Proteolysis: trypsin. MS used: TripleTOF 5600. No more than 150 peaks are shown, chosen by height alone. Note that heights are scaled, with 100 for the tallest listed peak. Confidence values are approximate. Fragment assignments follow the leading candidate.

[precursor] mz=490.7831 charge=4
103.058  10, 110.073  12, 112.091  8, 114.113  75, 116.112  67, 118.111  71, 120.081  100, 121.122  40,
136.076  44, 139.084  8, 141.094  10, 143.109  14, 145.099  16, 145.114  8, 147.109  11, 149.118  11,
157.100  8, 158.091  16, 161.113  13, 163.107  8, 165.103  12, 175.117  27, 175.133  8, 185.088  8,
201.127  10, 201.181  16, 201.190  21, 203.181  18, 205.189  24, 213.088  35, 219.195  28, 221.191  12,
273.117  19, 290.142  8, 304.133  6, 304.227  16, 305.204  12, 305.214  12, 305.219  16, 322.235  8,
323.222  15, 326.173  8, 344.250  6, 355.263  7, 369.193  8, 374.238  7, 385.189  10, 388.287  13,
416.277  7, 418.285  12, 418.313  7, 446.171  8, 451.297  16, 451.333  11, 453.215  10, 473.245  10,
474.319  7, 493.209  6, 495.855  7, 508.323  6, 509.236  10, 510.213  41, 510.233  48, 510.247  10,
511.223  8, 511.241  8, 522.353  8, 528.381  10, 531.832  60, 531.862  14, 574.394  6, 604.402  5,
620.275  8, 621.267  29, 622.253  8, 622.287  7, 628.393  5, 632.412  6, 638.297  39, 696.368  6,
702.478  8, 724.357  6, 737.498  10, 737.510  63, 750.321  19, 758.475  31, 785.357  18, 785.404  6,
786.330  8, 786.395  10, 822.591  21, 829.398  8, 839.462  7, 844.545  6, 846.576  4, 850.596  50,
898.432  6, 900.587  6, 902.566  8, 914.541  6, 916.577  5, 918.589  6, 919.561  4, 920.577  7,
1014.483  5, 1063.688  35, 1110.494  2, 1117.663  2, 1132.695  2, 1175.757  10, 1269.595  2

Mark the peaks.
y1 +R (175.117), y2 +D (290.142), y3 +Y (453.215), y4 +G (510.233), y5 +Q (638.297), y6 +F (785.357), y7 +I (898.432), b1 +[iTRAQ8plex]-K[iTRAQ8plex] (737.510), b2 +L (850.596), b3^2+ +P (474.319), b4^2+ +D (531.832), b5 +I (1175.757), y1-17 (158.091), y2-17 (273.117), y4-17 (493.209), y5-18 (620.275), y5-17 (621.267), a2 (822.591), internal-LPD (326.173), imm(Y) (136.076), tag ion (305.214), reporter ion (114.113), reporter ion (116.112), reporter ion (118.111), reporter ion (121.122)

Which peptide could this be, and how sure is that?
[iTRAQ8plex]-K[iTRAQ8plex]LPDIFQGYDR
Conf.: 99%

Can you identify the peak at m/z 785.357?
At m/z 785.357 the ion is y6, which denotes the last 6 residues (FQGYDR), charge 1+.

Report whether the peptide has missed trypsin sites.
The missed-cleavage count is 1, with no cut after K1.

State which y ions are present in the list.
y1, y2, y3, y4, y5, y6 and y7.

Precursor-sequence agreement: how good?
The m/z should be 490.7833 in theory, so the error is -0.3 ppm.